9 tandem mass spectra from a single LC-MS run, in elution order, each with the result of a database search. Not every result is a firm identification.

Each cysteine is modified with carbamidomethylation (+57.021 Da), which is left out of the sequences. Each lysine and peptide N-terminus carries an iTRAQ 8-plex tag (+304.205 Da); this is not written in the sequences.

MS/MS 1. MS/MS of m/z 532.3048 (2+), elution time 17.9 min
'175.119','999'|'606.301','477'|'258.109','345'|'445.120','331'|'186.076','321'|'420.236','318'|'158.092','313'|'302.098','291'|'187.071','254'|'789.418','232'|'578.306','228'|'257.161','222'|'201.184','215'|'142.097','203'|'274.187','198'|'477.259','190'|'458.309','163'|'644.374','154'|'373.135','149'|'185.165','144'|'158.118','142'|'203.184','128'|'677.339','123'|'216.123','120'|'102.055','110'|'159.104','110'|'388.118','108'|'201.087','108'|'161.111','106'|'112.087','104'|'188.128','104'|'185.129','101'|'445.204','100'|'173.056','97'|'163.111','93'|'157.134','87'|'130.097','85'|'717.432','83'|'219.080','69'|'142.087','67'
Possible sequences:
#1 DDAAVLR (moderate)
Precursor neutral mass: 1062.595 Da
Marked peaks: {"Imm-R-NH3": 112.087, "y1-NH3": 158.092, "y1": 175.119, "internal DAA": 258.109, "b1": 420.236, "y4": 458.309, "a3": 578.306, "b3": 606.301, "y6": 644.374, "b4": 677.339}

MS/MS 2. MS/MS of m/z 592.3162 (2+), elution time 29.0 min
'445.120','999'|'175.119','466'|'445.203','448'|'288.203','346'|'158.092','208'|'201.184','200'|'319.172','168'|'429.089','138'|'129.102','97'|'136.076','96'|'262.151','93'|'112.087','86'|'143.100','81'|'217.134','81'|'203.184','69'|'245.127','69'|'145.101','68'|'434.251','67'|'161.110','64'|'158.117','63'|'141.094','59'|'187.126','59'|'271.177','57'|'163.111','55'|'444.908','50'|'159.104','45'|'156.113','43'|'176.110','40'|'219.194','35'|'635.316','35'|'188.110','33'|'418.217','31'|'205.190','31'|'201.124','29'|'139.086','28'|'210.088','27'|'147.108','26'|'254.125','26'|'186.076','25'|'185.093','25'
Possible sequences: no confident match
Precursor neutral mass: 1182.618 Da

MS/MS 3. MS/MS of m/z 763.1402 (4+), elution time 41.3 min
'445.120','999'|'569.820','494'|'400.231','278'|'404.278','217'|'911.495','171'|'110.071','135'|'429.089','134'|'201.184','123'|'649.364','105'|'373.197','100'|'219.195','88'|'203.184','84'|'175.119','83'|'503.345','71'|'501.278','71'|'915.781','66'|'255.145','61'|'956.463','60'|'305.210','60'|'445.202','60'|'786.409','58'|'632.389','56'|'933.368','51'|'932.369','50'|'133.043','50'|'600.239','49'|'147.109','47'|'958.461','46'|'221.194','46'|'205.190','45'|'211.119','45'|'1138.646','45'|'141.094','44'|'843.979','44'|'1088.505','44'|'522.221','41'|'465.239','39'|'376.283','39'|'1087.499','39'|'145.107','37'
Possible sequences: none found
Precursor neutral mass: 3048.532 Da

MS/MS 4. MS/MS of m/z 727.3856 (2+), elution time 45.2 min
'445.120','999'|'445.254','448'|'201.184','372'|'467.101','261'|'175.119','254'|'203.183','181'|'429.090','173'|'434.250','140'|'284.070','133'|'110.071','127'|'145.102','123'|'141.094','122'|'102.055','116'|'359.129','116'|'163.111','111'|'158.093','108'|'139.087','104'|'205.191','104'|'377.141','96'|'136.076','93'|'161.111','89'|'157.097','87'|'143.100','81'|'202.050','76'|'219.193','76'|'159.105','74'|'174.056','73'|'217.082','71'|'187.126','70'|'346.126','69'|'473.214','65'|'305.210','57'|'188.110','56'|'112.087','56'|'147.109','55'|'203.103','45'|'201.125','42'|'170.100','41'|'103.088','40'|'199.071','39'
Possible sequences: unidentified
Precursor neutral mass: 1452.757 Da

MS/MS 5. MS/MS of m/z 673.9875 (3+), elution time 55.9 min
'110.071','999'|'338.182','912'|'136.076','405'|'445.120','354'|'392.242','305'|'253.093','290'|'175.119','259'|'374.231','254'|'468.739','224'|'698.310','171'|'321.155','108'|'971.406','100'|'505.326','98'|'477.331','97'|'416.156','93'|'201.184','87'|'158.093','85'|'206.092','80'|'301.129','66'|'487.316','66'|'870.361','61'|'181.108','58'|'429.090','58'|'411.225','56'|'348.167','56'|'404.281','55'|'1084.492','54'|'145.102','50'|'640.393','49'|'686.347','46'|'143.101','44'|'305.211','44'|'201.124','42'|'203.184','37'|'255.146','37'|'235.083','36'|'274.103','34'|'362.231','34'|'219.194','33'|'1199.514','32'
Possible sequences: unknown
Precursor neutral mass: 2018.941 Da

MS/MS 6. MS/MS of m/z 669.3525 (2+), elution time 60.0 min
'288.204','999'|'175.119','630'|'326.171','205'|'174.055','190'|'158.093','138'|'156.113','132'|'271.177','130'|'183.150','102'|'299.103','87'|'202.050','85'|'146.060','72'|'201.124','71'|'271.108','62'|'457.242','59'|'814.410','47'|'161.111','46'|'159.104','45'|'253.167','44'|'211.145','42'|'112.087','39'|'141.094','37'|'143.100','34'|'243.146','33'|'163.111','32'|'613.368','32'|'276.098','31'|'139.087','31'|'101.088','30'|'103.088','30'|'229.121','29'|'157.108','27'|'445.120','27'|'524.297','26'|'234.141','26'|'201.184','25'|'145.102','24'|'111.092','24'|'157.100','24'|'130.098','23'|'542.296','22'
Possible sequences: unassigned
Precursor neutral mass: 1336.690 Da

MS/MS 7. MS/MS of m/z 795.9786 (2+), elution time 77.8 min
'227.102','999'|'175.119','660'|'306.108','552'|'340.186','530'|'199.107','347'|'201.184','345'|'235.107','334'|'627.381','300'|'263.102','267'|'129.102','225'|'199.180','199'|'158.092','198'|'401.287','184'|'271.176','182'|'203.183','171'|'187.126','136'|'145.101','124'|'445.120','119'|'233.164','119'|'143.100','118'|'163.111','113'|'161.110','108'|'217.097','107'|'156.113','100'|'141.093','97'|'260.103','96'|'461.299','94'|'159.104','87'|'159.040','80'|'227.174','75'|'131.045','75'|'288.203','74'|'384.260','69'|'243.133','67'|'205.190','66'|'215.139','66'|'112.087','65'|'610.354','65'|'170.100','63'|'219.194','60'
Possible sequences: not identified
Precursor neutral mass: 1589.943 Da

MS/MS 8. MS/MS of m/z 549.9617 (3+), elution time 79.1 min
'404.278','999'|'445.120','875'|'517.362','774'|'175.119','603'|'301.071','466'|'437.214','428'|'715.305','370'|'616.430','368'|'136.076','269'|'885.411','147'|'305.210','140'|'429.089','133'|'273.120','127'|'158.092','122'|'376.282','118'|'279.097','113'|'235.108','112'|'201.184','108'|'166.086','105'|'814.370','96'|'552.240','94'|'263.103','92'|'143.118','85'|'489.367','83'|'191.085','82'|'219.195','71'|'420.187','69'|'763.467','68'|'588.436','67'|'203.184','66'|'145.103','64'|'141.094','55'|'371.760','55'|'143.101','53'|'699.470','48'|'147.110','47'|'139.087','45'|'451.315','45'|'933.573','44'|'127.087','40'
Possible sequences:
#1 VLVM(+15.99)AVYDFDR (very high)
Chemical formula: C68[13C]7H118N17[15N]O21S
Theoretical neutral mass: 1646.8645 Da
Bonds covered: 9 of 10
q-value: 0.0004
Precursor neutral mass: 1646.863 Da
Marked peaks: {"Imm-Y": 136.076, "y1-NH3": 158.092, "y1": 175.119, "internal DF-CO": 235.108, "internal DF": 263.103, "y2-NH3": 273.120, "internal YD": 279.097, "whole tag": 305.210, "a1": 376.282, "b1": 404.278, "y3-NH3": 420.187, "y3": 437.214, "a2": 489.367, "b2": 517.362, "y4": 552.240, "a3": 588.436, "b3": 616.430, "b4-CH4SO": 699.470, "y5": 715.305, "b4": 763.467, "y6": 814.370, "y7": 885.411, "b6": 933.573}

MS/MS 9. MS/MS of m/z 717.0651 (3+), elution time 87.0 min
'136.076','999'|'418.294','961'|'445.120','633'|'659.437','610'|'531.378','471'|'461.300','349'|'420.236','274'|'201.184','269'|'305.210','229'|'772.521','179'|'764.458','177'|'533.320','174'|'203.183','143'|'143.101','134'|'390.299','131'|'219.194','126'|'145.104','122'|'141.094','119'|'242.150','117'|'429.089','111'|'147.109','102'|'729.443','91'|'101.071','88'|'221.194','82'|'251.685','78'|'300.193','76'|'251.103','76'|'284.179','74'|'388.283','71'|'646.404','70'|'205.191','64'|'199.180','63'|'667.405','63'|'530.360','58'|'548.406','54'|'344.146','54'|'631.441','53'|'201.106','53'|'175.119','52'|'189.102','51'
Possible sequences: no confident match
Precursor neutral mass: 2148.173 Da

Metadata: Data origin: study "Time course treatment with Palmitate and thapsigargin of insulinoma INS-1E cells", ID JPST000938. The sample derives from Rattus rattus. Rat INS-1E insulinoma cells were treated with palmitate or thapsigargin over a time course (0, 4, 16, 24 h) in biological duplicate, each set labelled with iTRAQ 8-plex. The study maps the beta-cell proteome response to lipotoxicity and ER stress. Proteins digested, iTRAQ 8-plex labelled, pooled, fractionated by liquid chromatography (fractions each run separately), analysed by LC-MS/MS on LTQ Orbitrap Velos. Sample details: material: INS-1E insulinoma cells; strain: INS-1E. Peptides were generated by digestion with trypsin. How were the spectra acquired? On LTQ Orbitrap Velos, using HCD.